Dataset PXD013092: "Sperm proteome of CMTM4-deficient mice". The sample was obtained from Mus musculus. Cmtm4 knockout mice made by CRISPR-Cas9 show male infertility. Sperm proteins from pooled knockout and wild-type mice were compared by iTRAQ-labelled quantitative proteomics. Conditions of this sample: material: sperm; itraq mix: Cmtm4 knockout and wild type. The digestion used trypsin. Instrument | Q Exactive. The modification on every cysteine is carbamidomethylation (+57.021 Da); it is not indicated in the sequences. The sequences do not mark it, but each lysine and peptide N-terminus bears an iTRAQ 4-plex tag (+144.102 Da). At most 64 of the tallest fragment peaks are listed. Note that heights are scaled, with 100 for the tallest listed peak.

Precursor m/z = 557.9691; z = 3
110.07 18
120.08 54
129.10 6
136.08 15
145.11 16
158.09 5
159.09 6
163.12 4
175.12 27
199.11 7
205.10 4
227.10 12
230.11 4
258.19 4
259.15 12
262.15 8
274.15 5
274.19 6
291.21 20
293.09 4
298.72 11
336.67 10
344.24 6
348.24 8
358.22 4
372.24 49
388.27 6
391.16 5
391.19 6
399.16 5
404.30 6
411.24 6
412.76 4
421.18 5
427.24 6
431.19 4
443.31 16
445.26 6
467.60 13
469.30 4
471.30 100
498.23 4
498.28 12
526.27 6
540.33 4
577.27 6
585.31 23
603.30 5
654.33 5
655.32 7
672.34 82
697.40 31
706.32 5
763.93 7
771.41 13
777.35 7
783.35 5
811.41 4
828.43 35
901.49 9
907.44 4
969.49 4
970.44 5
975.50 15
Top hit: NLVPEFGVSSSHVR (confidence 99%)
Chemical formula: C71[13C]3H118N21[15N]O22
Monoisotopic mass: 1670.8862 Da
Share of listed intensity explained: 73%
Cleavages seen: 12 of 13
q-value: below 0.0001
Protein match: CDP-diacylglycerol--glycerol-3-phosphate 3-phosphatidyltransferase, mitochondrial (Pgs1, Q8BHF7)
Residues: 82-95
Precursor neutral mass: 1670.885 Da
Residues whose order the peaks leave open: P4-E5
Peak assignments: 110.07 H immonium, 120.08 F immonium, 145.11 tag ion, 158.09 y1-NH3, 175.12 y1, 199.11 internal PE-CO, 205.10 internal FG, 227.10 internal PE, 259.15 b1, 274.19 y2, 336.67 y6^2+, 344.24 a2, 372.24 b2, 399.16 internal SSSH, 411.24 y3, 431.19 internal PEFG, 443.31 a3, 471.30 b3, 498.28 y4, 585.31 y5, 654.33 y6-H2O, 655.32 y6-NH3, 672.34 y6, 697.40 b5, 771.41 y7, 811.41 y8-NH3, 828.43 y8, 901.49 b7, 975.50 y9